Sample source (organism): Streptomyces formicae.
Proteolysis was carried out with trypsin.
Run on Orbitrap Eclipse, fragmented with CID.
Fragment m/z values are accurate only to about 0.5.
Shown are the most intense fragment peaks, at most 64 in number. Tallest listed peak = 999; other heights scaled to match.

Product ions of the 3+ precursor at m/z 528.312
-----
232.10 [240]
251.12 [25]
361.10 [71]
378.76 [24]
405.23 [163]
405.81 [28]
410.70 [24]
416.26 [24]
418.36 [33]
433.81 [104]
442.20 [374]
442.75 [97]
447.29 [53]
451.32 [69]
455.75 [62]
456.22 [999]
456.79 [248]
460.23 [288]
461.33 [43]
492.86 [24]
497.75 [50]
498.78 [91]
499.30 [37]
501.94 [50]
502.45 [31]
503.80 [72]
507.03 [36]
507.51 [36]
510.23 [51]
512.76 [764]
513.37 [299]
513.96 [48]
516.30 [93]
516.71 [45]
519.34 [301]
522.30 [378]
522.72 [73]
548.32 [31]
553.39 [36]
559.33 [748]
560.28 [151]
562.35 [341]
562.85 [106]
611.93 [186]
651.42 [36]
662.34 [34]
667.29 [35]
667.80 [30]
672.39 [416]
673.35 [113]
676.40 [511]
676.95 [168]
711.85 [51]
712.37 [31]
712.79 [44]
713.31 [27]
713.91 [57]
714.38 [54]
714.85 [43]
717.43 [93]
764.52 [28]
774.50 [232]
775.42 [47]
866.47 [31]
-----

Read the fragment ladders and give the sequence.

At charge 3+, a precursor m/z of 528.312 gives a neutral mass of 1581.914 Da.

y ladder (C-terminus first), start = water + proton (19.018):
y2 232.10: +213.08 = a gap that could be G + R, or N + V
y3 361.10: +129.00 = E
y4 460.23: +99.13 = V
y5 559.33: +99.10 = V
y6 672.39: +113.06 = L/I
y8 866.47: +194.08 = a gap that could be G + H, or P + P
The last y ion falls 716.45 short of MH+, which corresponds to an unread stretch

The b-ion series, read from the N-terminus, with a start of 1.007 (one proton):
b1 418.36: +417.35 = L/I with the terminal +304.21
b2 519.34: +100.98 = T
b4 717.43: +198.09 = a gap that could be P + T, or V + V
b5 774.50: +57.07 = G

Between the cleavages of b 774.50 and y 672.39, by the precursor mass: 137.04 = H

That gives (tmtpro)-LT[198.09 Da]GHLVVE[213.08 Da]; these steps do not settle the rest. Leu and Ile weigh the same, so both are written L.

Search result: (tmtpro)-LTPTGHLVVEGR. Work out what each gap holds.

PT accounts for the 198.09 gap (calc. 198.100).
GR accounts for the 213.08 gap (calc. 213.123).
Peptide mass: 1581.916 Da (calculated).

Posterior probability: 99%
Peaks accounted for: 232.10 y2; 361.10 y3; 405.23 y7^2+; 418.36 b1; 433.81 y8^2+; 442.20 y4-H2O; 456.22 b6^2+; 460.23 y4; 461.33 y4 M+1; 512.76 b7^2+; 519.34 b2; 522.30 precursor-H2O^3+; 559.33 y5; 560.28 y5 M+1; 562.35 b8^2+; 611.93 b9^2+; 672.39 y6; 673.35 y6 M+1; 676.40 b10^2+; 717.43 b4; 774.50 b5; 775.42 b5 M+1; 866.47 y8